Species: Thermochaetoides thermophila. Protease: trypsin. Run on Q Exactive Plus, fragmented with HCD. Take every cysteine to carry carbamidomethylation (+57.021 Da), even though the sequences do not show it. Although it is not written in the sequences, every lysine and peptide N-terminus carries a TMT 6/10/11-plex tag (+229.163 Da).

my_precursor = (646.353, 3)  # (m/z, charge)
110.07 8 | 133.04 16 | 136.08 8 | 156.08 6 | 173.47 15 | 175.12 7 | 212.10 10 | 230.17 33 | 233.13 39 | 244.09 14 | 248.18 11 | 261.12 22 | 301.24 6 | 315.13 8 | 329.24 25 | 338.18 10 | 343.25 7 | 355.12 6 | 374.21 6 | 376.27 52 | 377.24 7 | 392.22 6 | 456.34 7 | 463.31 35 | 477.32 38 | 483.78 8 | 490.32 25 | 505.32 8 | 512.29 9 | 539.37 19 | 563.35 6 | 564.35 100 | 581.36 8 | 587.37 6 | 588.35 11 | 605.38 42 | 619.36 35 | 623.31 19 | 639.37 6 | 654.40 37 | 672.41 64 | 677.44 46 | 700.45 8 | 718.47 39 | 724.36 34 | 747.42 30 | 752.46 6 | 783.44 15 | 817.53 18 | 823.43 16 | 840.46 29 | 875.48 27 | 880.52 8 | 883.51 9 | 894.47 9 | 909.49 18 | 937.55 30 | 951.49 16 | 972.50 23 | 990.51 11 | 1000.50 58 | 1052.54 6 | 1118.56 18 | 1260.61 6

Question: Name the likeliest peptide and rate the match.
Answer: VPLDEGCPYITSK
Posterior probability: 99%

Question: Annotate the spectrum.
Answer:
ion	m/z
y1	376.27
y2	463.31
y3	564.35
y4	677.44
y6	937.55
b1	329.24
b3	539.37
b4	654.40
b5	783.44
b6	840.46
b7	1000.50
b9	1260.61
a1	301.24
a7	972.50
internal PYI	374.21
immonium C(cam)	133.04
immonium Y	136.08
whole tag	230.17

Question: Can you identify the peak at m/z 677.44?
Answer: That's y4 at m/z 677.44, in other words the last 4 residues (ITSK), charge 1+.